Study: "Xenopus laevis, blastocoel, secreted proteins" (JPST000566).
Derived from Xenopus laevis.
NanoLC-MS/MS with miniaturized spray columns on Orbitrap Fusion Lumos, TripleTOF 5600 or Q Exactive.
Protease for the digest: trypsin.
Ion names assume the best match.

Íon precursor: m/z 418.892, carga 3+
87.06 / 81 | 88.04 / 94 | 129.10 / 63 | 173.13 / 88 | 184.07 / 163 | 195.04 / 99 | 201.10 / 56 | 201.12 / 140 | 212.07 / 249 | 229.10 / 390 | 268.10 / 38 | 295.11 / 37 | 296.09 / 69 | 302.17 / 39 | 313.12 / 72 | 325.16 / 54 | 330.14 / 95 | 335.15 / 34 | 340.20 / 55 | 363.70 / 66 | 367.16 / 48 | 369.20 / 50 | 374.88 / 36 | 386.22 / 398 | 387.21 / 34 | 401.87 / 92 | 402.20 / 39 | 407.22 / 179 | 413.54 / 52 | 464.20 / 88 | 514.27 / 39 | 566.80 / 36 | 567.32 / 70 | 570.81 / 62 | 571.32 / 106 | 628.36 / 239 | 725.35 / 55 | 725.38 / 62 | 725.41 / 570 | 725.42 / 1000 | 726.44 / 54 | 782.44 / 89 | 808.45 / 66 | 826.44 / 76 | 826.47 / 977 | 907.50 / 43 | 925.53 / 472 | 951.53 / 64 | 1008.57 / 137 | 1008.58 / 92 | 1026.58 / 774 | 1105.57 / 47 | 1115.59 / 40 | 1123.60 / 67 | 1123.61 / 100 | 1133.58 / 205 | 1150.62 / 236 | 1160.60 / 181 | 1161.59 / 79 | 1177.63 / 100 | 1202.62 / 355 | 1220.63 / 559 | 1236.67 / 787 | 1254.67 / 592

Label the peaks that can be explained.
[(386.22, "y3"), (628.36, "y6"), (725.41, "y7"), (826.47, "y8"), (925.53, "y9"), (1026.58, "y10"), (570.81, "y11^2"), (229.10, "b2"), (330.14, "b3"), (369.20, "y3-NH3"), (808.45, "y8-H2O"), (1008.57, "y10-H2O"), (1123.60, "y11-NH3"), (212.07, "b2-NH3"), (313.12, "b3-NH3"), (87.06, "a1"), (201.10, "a2"), (1254.67, "precursor"), (173.13, "int TV-CO"), (201.12, "int TV"), (302.17, "int TVT"), (340.20, "int KPN")]

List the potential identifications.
{"NNTVTPGGKPNR": "99%"}